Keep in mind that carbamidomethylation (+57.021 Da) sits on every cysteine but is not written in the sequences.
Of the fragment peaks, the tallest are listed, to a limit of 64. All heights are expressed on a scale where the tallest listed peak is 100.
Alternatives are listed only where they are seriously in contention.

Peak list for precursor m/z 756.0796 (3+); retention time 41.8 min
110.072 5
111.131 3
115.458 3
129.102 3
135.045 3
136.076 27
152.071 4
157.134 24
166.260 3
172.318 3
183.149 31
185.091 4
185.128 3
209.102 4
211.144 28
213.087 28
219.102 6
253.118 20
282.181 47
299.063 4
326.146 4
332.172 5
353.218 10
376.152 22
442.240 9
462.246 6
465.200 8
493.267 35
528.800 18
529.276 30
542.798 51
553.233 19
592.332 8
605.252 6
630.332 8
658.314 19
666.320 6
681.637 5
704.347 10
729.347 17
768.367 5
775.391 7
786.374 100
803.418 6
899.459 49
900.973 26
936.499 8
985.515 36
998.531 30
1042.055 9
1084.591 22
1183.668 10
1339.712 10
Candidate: ALPLAPNHLGGGAVVLGAESHASK (confidence 99%)
Elemental formula: C100H164N30O30 | Monoisotopic mass: 2265.2230 Da | Error: -2.6 ppm | Bond coverage: 12 of 23 | Observed mass: 2265.217 Da | Order not fixed by the main ion series: A1-L2, P6-L9, G10-V14, H21-K24
Fragment annotation:
110.07 → immonium H
129.10 → y1-H2O
157.13 → a2
183.15 → internal LP-CO
185.13 → b2
209.10 → internal HA
211.14 → internal LP
282.18 → b3
442.24 → y4
462.25 → internal PNHL
529.28 → y5
630.33 → internal PLAPNH
658.31 → y6
729.35 → y7
768.37 → y8-H2O
786.37 → y8
899.46 → y9
900.97 → y19^2
936.50 → y20^2
998.53 → y10
1339.71 → y15

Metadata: The analysed material came from Homo sapiens. Acquired with HCD fragmentation.